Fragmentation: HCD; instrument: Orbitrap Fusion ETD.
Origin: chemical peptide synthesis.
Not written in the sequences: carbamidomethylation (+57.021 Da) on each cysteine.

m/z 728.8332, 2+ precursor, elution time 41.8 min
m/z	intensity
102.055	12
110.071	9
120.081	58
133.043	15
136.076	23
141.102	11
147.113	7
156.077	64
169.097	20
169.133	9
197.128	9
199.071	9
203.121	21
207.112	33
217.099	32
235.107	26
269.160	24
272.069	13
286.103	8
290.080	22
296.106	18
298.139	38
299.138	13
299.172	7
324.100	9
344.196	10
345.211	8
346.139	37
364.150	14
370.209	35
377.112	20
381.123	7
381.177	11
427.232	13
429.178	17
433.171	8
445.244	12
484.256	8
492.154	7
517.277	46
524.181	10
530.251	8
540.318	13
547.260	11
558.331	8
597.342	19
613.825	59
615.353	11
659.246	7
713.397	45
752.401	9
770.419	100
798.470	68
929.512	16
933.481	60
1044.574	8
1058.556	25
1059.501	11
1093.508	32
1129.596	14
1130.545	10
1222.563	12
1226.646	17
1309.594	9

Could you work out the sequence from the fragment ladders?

The precursor ion (m/z 728.8332, charge 2+) has a neutral mass of 1455.652 Da.

y ions, from the C-terminus, starting at water plus a proton (19.018):
y1 156.077: +137.059 = H
y2 269.160: +113.083 = L/I
y3 370.209: +101.049 = T
y4 517.277: +147.068 = F
y6 713.397: +196.120 = a mass that would fit P + V
y7 770.419: +57.022 = G
y8 933.481: +163.062 = Y
y9 1093.508: +160.027 = C(+57.02)
y10 1222.563: +129.055 = E
y11 1309.594: +87.031 = S
MH+ minus the last y ion: 147.07 = F

b series, read from the N-terminus, beginning at a proton (1.007):
b2 235.107: +234.100 = a mass that would fit A + Y, or F + S, or H + P
b3 364.150: +129.043 = E
b4 524.181: +160.031 = C(+57.02)

From these steps alone: FSECYG[gap 196.120]FTLH. L stands for leucine or isoleucine, which have the same mass.

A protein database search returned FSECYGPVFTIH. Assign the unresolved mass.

196.120: PV, 196.121 by calculation
Peptide mass: 1455.649 Da (calculated).

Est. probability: 99%
Assignments: 102.055 is imm E, 110.071 is imm H, 120.081 is imm F, 133.043 is imm C(cam), 136.076 is imm Y, 156.077 is y1, 169.133 is internal-PV-CO, 197.128 is internal-PV, 207.112 is a2, 217.099 is b2-H2O, 235.107 is b2, 269.160 is y2, 272.069 is internal-EC-H2O, 290.080 is internal-EC, 296.106 is internal-CY-CO, 324.100 is internal-CY, 344.196 is internal-PVF, 346.139 is b3-H2O, 364.150 is b3, 370.209 is y3, 377.112 is internal-SEC, 381.123 is internal-CYG, 445.244 is internal-PVFT, 517.277 is y4, 524.181 is b4, 547.260 is y9 2+, 558.331 is internal-PVFTI, 713.397 is y6, 752.401 is y7-H2O, 770.419 is y7, 933.481 is y8, 1093.508 is y9, 1222.563 is y10, 1309.594 is y11